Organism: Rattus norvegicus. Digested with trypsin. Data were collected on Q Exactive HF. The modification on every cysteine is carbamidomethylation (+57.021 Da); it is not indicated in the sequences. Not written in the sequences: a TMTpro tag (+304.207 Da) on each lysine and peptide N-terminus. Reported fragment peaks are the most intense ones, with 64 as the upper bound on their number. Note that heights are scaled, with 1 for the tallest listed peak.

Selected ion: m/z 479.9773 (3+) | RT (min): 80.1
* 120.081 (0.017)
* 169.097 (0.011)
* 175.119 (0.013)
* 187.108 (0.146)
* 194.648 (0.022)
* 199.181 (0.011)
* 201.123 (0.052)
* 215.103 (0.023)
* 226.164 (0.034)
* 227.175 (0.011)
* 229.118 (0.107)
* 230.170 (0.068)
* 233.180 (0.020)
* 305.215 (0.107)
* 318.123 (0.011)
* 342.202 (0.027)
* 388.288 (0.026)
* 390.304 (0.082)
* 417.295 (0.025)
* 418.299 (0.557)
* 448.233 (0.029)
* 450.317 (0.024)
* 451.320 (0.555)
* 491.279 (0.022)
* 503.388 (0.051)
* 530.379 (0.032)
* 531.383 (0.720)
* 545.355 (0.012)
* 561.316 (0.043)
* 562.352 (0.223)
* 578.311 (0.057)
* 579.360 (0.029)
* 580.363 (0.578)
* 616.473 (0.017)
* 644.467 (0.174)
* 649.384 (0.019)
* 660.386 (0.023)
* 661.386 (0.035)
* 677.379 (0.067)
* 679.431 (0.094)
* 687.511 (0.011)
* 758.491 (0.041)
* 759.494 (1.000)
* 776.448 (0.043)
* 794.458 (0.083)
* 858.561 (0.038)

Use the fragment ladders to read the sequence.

The precursor at m/z 479.9773 with charge 3+ has a neutral mass of 1436.910 Da.

y series, read from the C-terminus, starting from water plus a proton (19.018):
y1 451.320: +432.302 = K(+304.21)
y2 580.363: +129.043 = E
y3 679.431: +99.068 = V
y4 794.458: +115.027 = D
Remaining mass between the last y ion and MH+: 643.46 = unidentified residues

b ladder as read from the N-terminus, with a proton (1.007) as the base:
b1 418.299: +417.292 = L/I with the terminal +304.21
b2 531.383: +113.084 = L/I
b3 644.467: +113.084 = L/I
b4 759.494: +115.027 = D
b5 858.561: +99.067 = V
Delta mass, final b ion to full peptide (MH+ minus water): 561.35 = possibly E + K(+304.21)

The matched peptide is LILDVEK, calculated mass 1436.910 Da. Telling L from I takes more than these masses.

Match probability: 0.99
Annotated peaks:
451.320  y1
226.164  y1++
580.363  y2
679.431  y3
794.458  y4
418.299  b1
531.383  b2
644.467  b3
759.494  b4
858.561  b5
562.352  y2-H2O
776.448  y4-H2O
390.304  a1
503.388  a2
616.473  a3
187.108  int. DV-CO
199.181  int. IL-CO
201.123  int. LD-CO
215.103  int. DV
227.175  int. IL
229.118  int. LD
342.202  int. ILD
305.215  cleaved tag